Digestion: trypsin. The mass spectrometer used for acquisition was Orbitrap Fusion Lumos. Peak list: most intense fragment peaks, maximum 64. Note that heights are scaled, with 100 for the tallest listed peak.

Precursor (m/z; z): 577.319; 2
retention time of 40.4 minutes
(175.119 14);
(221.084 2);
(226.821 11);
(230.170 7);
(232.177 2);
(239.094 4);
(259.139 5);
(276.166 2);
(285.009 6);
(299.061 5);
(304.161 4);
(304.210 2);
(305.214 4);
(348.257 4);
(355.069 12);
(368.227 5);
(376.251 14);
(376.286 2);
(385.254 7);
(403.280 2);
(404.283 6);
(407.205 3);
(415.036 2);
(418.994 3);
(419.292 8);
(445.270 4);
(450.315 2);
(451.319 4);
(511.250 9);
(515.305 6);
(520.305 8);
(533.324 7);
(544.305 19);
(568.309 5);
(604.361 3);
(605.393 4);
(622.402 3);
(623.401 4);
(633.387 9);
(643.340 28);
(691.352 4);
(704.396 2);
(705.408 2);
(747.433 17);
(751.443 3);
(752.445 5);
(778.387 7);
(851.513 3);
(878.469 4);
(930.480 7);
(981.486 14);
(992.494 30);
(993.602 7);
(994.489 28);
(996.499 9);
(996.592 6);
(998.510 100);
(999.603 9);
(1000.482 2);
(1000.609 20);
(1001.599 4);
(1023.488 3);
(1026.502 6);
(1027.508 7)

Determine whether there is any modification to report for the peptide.
Yes, this peptide has a TMTpro tag on the N-terminus.

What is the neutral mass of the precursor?
Take the m/z, subtract 1.00728, multiply what remains by 2, and you get 1152.623 Da.

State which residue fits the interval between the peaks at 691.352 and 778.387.
For a gap of 87.035, the match is serine (S), with residue mass 87.032.

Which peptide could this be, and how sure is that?
[+304.2071]-ASGINMTR (confidence 0.99)

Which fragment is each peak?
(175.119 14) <y1>;
(221.084 2) <unassigned>;
(226.821 11) <unassigned>;
(230.170 7) <unassigned>;
(232.177 2) <unassigned>;
(239.094 4) <unassigned>;
(259.139 5) <y2-NH3>;
(276.166 2) <y2>;
(285.009 6) <unassigned>;
(299.061 5) <unassigned>;
(304.161 4) <unassigned>;
(304.210 2) <unassigned>;
(305.214 4) <whole tag>;
(348.257 4) <a1>;
(355.069 12) <unassigned>;
(368.227 5) <unassigned>;
(376.251 14) <b1>;
(376.286 2) <unassigned>;
(385.254 7) <unassigned>;
(403.280 2) <unassigned>;
(404.283 6) <unassigned>;
(407.205 3) <y3>;
(415.036 2) <unassigned>;
(418.994 3) <unassigned>;
(419.292 8) <unassigned>;
(445.270 4) <b2-H2O>;
(450.315 2) <unassigned>;
(451.319 4) <unassigned>;
(511.250 9) <unassigned>;
(515.305 6) <unassigned>;
(520.305 8) <b3>;
(533.324 7) <unassigned>;
(544.305 19) <unassigned>;
(568.309 5) <parent-H2O 2+>;
(604.361 3) <unassigned>;
(605.393 4) <a4>;
(622.402 3) <unassigned>;
(623.401 4) <unassigned>;
(633.387 9) <b4>;
(643.340 28) <unassigned>;
(691.352 4) <y6>;
(704.396 2) <unassigned>;
(705.408 2) <unassigned>;
(747.433 17) <b5>;
(751.443 3) <unassigned>;
(752.445 5) <unassigned>;
(778.387 7) <y7>;
(851.513 3) <unassigned>;
(878.469 4) <b6>;
(930.480 7) <unassigned>;
(981.486 14) <unassigned>;
(992.494 30) <unassigned>;
(993.602 7) <unassigned>;
(994.489 28) <unassigned>;
(996.499 9) <unassigned>;
(996.592 6) <unassigned>;
(998.510 100) <unassigned>;
(999.603 9) <unassigned>;
(1000.482 2) <unassigned>;
(1000.609 20) <unassigned>;
(1001.599 4) <unassigned>;
(1023.488 3) <unassigned>;
(1026.502 6) <unassigned>;
(1027.508 7) <unassigned>

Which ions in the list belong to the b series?
b1, b3, b4, b5 and b6.

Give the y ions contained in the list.
y1, y2, y3, y6 and y7.

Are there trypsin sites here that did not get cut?
Zero.

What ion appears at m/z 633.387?
You are looking at b4 at m/z 633.387, which corresponds to the first 4 residues (ASGI), charge 1+.